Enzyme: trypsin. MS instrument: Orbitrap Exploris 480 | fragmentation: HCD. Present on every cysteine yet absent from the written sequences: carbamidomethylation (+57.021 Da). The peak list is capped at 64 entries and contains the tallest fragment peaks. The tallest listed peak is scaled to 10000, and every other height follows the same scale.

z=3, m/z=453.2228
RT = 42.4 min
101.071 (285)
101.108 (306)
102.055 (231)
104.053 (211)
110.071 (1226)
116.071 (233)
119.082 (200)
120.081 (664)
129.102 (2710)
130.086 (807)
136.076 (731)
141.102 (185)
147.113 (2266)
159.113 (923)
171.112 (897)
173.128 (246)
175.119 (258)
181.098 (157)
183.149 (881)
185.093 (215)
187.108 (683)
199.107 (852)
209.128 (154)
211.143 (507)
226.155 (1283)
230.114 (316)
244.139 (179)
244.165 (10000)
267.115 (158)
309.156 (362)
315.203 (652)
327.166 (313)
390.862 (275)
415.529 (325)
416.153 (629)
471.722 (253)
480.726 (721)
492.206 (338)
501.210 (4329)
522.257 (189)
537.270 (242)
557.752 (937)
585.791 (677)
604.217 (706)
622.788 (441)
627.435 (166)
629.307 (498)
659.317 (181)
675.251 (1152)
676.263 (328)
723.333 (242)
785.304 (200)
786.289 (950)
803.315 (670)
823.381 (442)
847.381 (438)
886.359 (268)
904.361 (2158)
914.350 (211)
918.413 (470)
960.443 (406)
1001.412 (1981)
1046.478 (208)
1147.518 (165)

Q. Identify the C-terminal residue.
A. K, lysine.

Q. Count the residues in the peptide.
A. Peptide length = 12 residues.

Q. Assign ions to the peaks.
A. y2+ (244.165) | y1-H2O+ (129.102) | y1+ (147.113) | y2-H2O+ (226.155) | Imm-H (110.071) | b10++ (557.752) | a2+ (183.149) | y1-NH3+ (130.086) | Imm-Y (136.076) | internal HYD (416.153) | b2+ (211.143) | y8+ (918.413) | y11++ (622.788) | y7+ (847.381) | internal PTQ-H2O (309.156) | y11+++ (415.529) | internal PTQ (327.166) | Imm-K (101.108) | Imm-Q (101.071) | Imm-M (104.053) | y9+ (1046.478) | y4+ (522.257) | y5+ (659.317) | y10+ (1147.518)

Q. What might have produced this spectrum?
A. {"IPTQAGMHYDPK": "99%"}